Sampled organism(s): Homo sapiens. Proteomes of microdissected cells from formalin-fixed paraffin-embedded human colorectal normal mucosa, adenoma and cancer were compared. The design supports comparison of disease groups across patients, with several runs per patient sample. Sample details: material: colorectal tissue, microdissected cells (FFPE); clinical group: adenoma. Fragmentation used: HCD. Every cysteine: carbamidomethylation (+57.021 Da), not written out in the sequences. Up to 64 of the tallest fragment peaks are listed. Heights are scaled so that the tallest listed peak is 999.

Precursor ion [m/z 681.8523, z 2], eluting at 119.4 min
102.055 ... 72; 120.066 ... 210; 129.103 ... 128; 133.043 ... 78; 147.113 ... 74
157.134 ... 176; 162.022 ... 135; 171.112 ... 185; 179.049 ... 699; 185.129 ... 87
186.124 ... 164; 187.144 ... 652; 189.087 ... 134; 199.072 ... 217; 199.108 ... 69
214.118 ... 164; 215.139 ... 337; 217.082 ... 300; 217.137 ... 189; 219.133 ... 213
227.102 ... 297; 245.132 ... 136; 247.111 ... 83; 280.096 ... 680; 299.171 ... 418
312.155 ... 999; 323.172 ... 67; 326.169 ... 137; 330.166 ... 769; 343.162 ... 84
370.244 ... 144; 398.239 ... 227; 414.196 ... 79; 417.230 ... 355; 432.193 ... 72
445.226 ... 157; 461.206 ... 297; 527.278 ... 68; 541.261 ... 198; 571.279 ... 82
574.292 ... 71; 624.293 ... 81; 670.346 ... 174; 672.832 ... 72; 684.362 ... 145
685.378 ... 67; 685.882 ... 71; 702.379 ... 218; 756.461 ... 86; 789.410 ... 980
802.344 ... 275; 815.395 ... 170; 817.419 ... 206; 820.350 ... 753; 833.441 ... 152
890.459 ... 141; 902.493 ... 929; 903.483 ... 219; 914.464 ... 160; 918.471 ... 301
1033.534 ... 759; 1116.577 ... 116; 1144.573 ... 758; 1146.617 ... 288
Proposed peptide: DTLMISRTPEVT 0.99
Elemental formula: C57H99N15O21S
Precursor mass error: +2.9 ppm
Observed mass: 1361.690 Da
Residues whose order the peaks leave open: D1-T2, P9-E10
Ion assignments: {"y1-18": 102.055, "y1": 120.066, "int(TP-28)": 171.112, "int(TL-28)": 187.144, "a2": 189.087, "b2-18": 199.072, "int(TP)": 199.108, "int(TL)": 215.139, "b2": 217.082, "int(LM-28)": 217.137, "y2": 219.133, "int(PE)": 227.102, "int(LM)": 245.132, "b3-18": 312.155, "int(PEV)": 326.169, "b3": 330.166, "y4": 445.226, "b4": 461.206, "b5": 574.292, "y6-18": 684.362, "y6": 702.379, "y7": 789.410, "b7": 817.419, "y8": 902.493, "b8": 918.471, "y9": 1033.534, "a10": 1116.577, "b10": 1144.573, "y10": 1146.617}